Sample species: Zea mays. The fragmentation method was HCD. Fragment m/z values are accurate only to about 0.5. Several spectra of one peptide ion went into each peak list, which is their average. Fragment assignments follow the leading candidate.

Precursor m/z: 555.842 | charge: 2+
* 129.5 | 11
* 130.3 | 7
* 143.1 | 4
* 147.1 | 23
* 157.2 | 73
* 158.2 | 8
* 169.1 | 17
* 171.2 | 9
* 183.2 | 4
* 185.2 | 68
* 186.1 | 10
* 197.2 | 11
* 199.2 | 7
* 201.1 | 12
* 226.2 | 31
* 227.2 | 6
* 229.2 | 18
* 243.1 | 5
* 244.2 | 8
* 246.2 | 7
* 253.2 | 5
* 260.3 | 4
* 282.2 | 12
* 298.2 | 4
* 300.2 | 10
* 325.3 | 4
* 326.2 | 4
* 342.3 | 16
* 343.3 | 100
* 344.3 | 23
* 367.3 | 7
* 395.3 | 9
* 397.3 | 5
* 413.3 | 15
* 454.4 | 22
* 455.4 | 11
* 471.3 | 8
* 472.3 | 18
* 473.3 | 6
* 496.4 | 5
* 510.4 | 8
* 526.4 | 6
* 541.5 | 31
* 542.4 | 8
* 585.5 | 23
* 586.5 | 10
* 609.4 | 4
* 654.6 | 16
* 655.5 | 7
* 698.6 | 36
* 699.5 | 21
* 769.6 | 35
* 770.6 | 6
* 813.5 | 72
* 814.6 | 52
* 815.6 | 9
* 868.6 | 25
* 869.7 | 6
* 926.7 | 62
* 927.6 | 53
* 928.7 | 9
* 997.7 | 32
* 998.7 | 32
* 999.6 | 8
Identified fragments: 147.1 = y1; 246.2 = y2; 343.3 = y3; 472.3 = y4; 585.5 = y5; 698.6 = y6; 813.5 = y7; 926.7 = y8; 997.7 = y9; 185.2 = b2; 298.2 = b3; 413.3 = b4; 526.4 = b5; 229.2 = y2-NH3; 325.3 = y3-H2O; 454.4 = y4-H2O; 395.3 = b4-H2O; 157.2 = a2; 473.3 = y4 M+1; 586.5 = y5 M+1; 699.5 = y6 M+1
Leading candidate: IAIDLLEPVK
Chance of being right: 0.99
Other candidates: n/a
Monoisotopic mass: 1109.6696 Da; Matched intensity: 53%; Backbone bonds with an ion: 9 of 9; Residues the ladder does not order: none